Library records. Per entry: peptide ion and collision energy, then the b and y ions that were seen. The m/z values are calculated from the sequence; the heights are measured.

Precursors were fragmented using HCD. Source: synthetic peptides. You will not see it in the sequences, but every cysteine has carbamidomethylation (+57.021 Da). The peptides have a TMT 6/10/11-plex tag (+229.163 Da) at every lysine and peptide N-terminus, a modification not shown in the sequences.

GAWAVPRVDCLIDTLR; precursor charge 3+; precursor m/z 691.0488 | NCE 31
<peaks>
175.119   310 (y1)
287.192   20 (b1)
288.203   30 (y2)
358.229   50 (b2)
389.251   620 (y3)
484.287   70 (b7(2+))
504.278   30 (y4)
533.822   10 (b8(2+))
544.308   50 (b3)
591.335   630 (b9(2+))
615.345   260 (b4)
617.362   50 (y5)
671.350   190 (b10(2+))
679.366   50 (y11(2+))
714.414   240 (b5)
727.892   130 (b11(2+))
728.901   60 (y12(2+))
730.446   30 (y6)
764.419   40 (y13(2+))
784.434   130 (b12(2+))
841.948   1000 (b13(2+))
857.459   80 (y14(2+))
890.476   290 (y7)
892.472   240 (b14(2+))
892.977   170 (y15(2+))
949.014   120 (b15(2+))
1005.503   50 (y8)
1104.572   80 (y9)
1341.693   80 (b10)
</peaks>

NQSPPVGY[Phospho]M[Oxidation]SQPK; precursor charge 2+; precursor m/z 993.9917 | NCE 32
<peaks>
344.213   190 (b1)
376.276   50 (y1)
472.272   310 (b2)
473.328   940 (y2)
559.304   1000 (b3)
601.387   70 (y3)
656.357   40 (b4)
688.419   70 (y4)
714.843   180 (y10(2+))
753.409   20 (b5)
758.359   20 (y11(2+))
835.455   40 (y5)
852.478   180 (b6)
909.499   30 (b7)
1135.506   90 (y7)
1152.529   30 (b8)
1234.574   20 (y8)
1331.627   40 (y9)
1428.680   200 (y10)
1514.655   70 (b11)
1515.712   80 (y11)
</peaks>

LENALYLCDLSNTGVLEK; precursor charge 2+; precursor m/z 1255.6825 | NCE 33
<peaks>
343.254   1000 (b1)
376.276   300 (y1)
472.297   100 (b2)
505.318   75 (y2)
586.340   75 (b3)
618.402   125 (y3)
657.377   150 (b4)
717.471   25 (y4)
770.461   200 (b5)
774.492   75 (y5)
875.540   50 (y6)
933.524   150 (b6)
989.583   25 (y7)
1046.608   75 (b7)
1076.615   75 (y8)
1189.699   75 (y9)
1321.666   75 (b9)
1464.757   50 (y11)
1577.841   50 (y12)
1740.904   25 (y13)
</peaks>

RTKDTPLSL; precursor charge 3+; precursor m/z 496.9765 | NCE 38
<peaks>
132.102   240 (y1)
193.639   10 (b1(2+))
219.134   350 (y2)
244.163   10 (b2(2+))
422.792   30 (b3(2+))
429.271   90 (y4)
480.306   1000 (b4(2+))
530.318   120 (y5)
530.829   120 (b5(2+))
579.356   110 (b6(2+))
635.898   300 (b7(2+))
679.414   90 (b8(2+))
959.604   10 (b4)
</peaks>

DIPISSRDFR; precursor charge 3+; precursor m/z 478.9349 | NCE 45
<peaks>
175.119   350 (y1)
322.187   970 (y2)
340.677   10 (y5(2+))
345.197   1000 (b1)
437.214   60 (y3)
458.281   980 (b2)
489.262   60 (y8(2+))
499.795   20 (b7(2+))
545.804   20 (y9(2+))
555.334   60 (b3)
557.309   20 (b8(2+))
668.418   40 (b4)
755.450   20 (b5)
767.379   20 (y6)
977.516   20 (y8)
</peaks>

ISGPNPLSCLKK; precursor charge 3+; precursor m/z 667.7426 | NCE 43
<peaks>
343.254   800 (b1)
367.270   40 (y2(2+))
376.276   710 (y1)
423.812   50 (y3(2+))
430.286   530 (b2)
487.308   810 (b3)
503.828   80 (y4(2+))
547.344   150 (y5(2+))
584.361   70 (b4)
603.886   30 (y6(2+))
652.412   400 (y7(2+))
698.403   1000 (b5)
709.434   40 (y8(2+))
733.534   180 (y2)
757.960   60 (y9(2+))
786.471   50 (y10(2+))
795.456   50 (b6)
813.476   20 (b11(2+))
829.987   90 (y11(2+))
846.618   70 (y3)
908.540   80 (b7)
995.572   30 (b8)
1006.648   110 (y4)
1093.680   200 (y5)
1155.603   30 (b9)
1206.764   30 (y6)
1303.817   100 (y7)
</peaks>

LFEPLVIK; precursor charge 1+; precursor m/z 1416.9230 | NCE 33
<peaks>
343.254   380 (b1)
376.276   830 (y1)
489.360   350 (y2)
490.323   320 (b2)
588.428   400 (y3)
619.365   950 (b3)
798.565   950 (y5)
829.502   490 (b5)
928.570   1000 (b6)
1041.655   250 (b7)
</peaks>

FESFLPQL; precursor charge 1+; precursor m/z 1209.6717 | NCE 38
<peaks>
260.160   20 (y2)
357.213   120 (y3)
377.239   240 (b1)
506.281   490 (b2)
593.313   1000 (b3)
740.382   860 (b4)
853.466   250 (b5)
</peaks>

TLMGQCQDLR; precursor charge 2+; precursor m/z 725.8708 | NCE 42
<peaks>
175.119   480 (y1)
288.203   1000 (y2)
331.218   350 (b1)
403.230   30 (y3)
444.302   310 (b2)
531.289   20 (y4)
575.342   240 (b3)
632.364   150 (b4)
691.319   30 (y5)
760.422   130 (b5)
819.378   10 (y6)
876.399   60 (y7)
920.453   30 (b6)
1007.440   60 (y8)
1048.512   10 (b7)
1120.524   60 (y9)
1163.539   50 (b8)
</peaks>

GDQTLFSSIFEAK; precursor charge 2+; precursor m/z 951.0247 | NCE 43
<peaks>
287.192   130 (b1)
376.276   480 (y1)
402.219   1000 (b2)
447.313   450 (y2)
530.277   390 (b3)
576.355   170 (y3)
631.325   570 (b4)
723.424   220 (y4)
744.409   350 (b5)
836.508   50 (y5)
891.477   220 (b6)
923.540   50 (y6)
978.509   100 (b7)
1010.572   70 (y7)
1065.541   110 (b8)
1157.640   40 (y8)
1178.625   30 (b9)
1270.724   10 (y9)
1325.694   20 (b10)
1454.736   10 (b11)
</peaks>